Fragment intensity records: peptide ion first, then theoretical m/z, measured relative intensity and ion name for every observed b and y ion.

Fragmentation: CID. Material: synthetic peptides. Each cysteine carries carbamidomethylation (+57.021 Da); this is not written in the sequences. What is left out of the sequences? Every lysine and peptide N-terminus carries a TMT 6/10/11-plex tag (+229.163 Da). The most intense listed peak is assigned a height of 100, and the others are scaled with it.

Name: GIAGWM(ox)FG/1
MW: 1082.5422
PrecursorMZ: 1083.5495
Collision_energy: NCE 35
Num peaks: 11
370.143 2 y3
400.276 24 b2
471.313 38 b3
528.334 29 b4
556.222 4 y4
613.244 8 y5
684.281 11 y6
714.414 100 b5
797.365 81 y7
861.449 84 b6
1008.517 64 b7

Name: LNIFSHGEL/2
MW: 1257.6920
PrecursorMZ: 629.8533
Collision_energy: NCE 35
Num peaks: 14
343.254 9 b1
455.225 7 y4
457.297 12 b2
458.730 2 y8²⁺
471.274 16 b6²⁺
499.785 28 b7²⁺
542.257 7 y5
564.306 100 b8²⁺
570.381 7 b3
689.325 3 y6
717.450 16 b4
804.482 24 b5
916.452 1 y8
941.541 5 b6

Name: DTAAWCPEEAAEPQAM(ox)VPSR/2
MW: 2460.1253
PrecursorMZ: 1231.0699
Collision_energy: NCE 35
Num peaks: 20
446.245 12 b2
517.282 31 b3
588.319 62 b4
774.398 56 b5
901.456 75 y8
934.429 81 b6
1030.499 12 y9
1031.482 6 b7
1101.536 12 y10
1160.524 19 b8
1172.573 25 y11
1289.567 31 b9
1301.615 12 y12
1360.604 19 b10
1431.641 25 b11
1527.711 62 y14
1560.684 100 b12
1687.741 31 y15
1873.821 12 y16
1944.858 6 y17

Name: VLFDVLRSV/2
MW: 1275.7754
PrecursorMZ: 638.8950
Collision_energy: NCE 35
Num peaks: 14
329.239 13 b1
361.219 2 y3
442.323 11 b2
474.303 12 y4
536.839 40 b7²⁺
573.372 92 y5
580.355 55 b8²⁺
589.391 58 b3
688.399 5 y6
704.418 100 b4
803.486 16 b5
835.467 11 y7
916.570 11 b6
948.551 24 y8